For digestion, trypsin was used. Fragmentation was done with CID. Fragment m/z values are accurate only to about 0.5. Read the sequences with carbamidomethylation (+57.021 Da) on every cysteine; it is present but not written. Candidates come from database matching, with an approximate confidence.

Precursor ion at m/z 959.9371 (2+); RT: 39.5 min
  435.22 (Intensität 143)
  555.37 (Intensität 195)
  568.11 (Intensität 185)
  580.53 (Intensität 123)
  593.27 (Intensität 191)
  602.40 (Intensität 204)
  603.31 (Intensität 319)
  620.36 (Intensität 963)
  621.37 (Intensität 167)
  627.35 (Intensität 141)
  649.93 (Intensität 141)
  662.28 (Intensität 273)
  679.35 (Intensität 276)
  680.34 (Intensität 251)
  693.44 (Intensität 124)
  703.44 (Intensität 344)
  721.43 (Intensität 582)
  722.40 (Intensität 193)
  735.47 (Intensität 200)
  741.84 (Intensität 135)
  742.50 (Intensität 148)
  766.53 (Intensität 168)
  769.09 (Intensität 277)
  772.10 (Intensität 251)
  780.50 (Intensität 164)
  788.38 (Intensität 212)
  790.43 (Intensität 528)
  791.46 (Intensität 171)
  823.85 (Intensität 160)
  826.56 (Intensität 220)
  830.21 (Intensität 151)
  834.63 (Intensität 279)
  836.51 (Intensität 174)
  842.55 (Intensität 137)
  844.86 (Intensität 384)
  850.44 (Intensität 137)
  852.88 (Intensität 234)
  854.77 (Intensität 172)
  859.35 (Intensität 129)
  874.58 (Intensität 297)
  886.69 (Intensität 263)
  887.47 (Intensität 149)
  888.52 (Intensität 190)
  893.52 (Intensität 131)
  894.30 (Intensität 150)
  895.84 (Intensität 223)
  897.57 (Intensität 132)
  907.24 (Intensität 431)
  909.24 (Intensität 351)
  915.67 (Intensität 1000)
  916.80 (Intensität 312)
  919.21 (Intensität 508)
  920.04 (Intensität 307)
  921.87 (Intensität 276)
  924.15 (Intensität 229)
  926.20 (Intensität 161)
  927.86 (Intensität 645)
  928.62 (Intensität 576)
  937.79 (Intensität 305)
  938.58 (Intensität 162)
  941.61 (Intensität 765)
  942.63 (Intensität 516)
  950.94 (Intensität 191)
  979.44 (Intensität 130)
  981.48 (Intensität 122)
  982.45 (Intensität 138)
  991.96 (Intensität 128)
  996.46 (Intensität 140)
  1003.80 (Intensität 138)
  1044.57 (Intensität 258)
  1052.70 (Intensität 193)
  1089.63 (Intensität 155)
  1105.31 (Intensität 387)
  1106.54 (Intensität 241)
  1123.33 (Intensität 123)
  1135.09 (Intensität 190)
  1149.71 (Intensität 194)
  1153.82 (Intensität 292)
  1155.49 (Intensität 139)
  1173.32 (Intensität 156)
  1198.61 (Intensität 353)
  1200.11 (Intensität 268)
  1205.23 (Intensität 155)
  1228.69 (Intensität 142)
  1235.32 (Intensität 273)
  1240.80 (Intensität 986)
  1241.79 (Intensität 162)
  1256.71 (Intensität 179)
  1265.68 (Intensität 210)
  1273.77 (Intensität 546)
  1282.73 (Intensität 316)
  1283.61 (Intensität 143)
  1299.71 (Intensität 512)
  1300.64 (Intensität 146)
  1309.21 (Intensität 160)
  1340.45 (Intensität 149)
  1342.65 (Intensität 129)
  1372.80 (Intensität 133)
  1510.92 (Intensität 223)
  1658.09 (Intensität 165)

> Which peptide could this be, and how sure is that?
* M(ox)NFGNVSTAM(ox)ITPFDNK: 0.99

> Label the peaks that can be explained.
- 620.36: y5
- 721.43: y6
- 834.63: y7
- 981.48: y8
- 1052.70: y9
- 1240.80: y11
- 1510.92: y14
- 886.69: y16²⁺
- 679.35: b6
- 766.53: b7
- 1198.61: b11
- 1299.71: b12
- 602.40: y5-H2O
- 703.44: y6-H2O
- 662.28: b6-NH3
- 850.44: b8-NH3
- 950.94: precursor-H2O²⁺
- 621.37: y5 13C
- 722.40: y6 13C
- 1241.79: y11 13C
- 1300.64: b12 13C

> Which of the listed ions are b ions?
b6, b7, b11 and b12.

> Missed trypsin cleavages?
No missed sites.